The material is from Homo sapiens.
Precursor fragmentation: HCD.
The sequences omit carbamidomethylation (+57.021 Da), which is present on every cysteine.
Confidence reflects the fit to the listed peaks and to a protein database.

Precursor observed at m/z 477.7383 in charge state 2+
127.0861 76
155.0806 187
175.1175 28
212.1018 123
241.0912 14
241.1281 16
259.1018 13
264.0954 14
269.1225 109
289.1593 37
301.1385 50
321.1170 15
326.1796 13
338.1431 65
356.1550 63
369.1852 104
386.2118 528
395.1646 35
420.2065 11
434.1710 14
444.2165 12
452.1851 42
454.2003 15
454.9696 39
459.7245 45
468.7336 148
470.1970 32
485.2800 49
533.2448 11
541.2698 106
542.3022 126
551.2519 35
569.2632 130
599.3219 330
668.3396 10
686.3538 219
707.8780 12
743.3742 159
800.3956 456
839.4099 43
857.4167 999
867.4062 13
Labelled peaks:
m/z 175.1175: y1
m/z 289.1593: y3
m/z 386.2118: y4
m/z 485.2800: y5
m/z 542.3022: y6
m/z 599.3219: y7
m/z 686.3538: y8
m/z 743.3742: y9
m/z 800.3956: y10
m/z 857.4167: y11
m/z 155.0806: b2
m/z 212.1018: b3
m/z 269.1225: b4
m/z 356.1550: b5
m/z 470.1970: b7
m/z 569.2632: b8
m/z 369.1852: y4-NH3
m/z 668.3396: y8-H2O
m/z 839.4099: y11-H2O
m/z 420.2065: y11-H2O++
m/z 338.1431: b5-H2O
m/z 395.1646: b6-H2O
m/z 452.1851: b7-H2O
m/z 551.2519: b8-H2O
m/z 127.0861: a2
m/z 241.1281: a4
m/z 541.2698: a8
m/z 468.7336: precursor-H2O++
m/z 259.1018: int. GGGS
Match: PGGGSGGVPGGR (99%)
Elemental formula: C38H63N15O14
Bond coverage: 10 of 11
Source protein: Pre-B-cell leukemia transcription factor 2 (PBX2, P40425)
Neutral mass: 953.462 Da